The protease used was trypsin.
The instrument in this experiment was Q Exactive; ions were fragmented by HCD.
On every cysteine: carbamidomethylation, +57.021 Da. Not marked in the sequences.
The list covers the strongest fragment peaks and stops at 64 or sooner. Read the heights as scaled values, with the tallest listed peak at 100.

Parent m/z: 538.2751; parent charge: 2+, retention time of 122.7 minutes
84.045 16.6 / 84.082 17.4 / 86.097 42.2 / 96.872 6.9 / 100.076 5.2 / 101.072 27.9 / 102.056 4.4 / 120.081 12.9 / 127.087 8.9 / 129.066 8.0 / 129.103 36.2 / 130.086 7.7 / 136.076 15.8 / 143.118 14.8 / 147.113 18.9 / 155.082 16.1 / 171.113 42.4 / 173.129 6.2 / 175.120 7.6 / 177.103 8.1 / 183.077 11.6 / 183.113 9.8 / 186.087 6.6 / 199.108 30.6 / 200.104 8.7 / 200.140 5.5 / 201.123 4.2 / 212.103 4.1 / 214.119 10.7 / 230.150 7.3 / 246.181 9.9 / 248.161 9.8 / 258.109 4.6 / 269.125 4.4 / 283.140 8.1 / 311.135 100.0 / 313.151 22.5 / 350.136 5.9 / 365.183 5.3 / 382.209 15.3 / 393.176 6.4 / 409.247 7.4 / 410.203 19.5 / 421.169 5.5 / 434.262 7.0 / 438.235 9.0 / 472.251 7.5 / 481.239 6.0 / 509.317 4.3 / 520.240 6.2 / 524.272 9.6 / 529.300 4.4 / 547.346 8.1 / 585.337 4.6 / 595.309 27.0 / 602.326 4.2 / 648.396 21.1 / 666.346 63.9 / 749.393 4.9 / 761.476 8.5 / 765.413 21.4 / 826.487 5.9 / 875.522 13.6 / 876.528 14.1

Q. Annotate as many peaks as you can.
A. 147.11 -> y1; 246.18 -> y2; 409.25 -> y3; 524.27 -> y4; 595.31 -> y5; 666.35 -> y6; 765.41 -> y7; 183.08 -> b2; 311.14 -> b3; 410.20 -> b4; 481.24 -> b5; 129.10 -> y1-H2O; 130.09 -> y1-NH3; 438.24 -> y8-H2O(2+); 393.18 -> b4-NH3; 84.05 -> a1; 155.08 -> a2; 283.14 -> a3; 382.21 -> a4; 143.12 -> internal VA-CO; 171.11 -> internal VA; 200.10 -> internal AQ; 258.11 -> internal AAD; 350.14 -> internal ADY; 421.17 -> internal AADY; 84.08 -> imm(K-NH3); 101.07 -> imm(Q); 136.08 -> imm(Y)

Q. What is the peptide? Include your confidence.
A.
* [-17.0265]-QAQVAADYVK 99%

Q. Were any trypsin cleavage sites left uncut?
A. Missed cleavages: none.

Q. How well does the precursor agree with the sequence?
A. The computed m/z is 538.2746; the error is therefore +1.0 ppm.

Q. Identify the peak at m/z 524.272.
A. That peak, m/z 524.272, is y4: the last 4 residues (DYVK), charge 1+.

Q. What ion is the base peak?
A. The annotation at m/z 311.135 is b3, which stands for the first 3 residues (QAQ), charge 1+.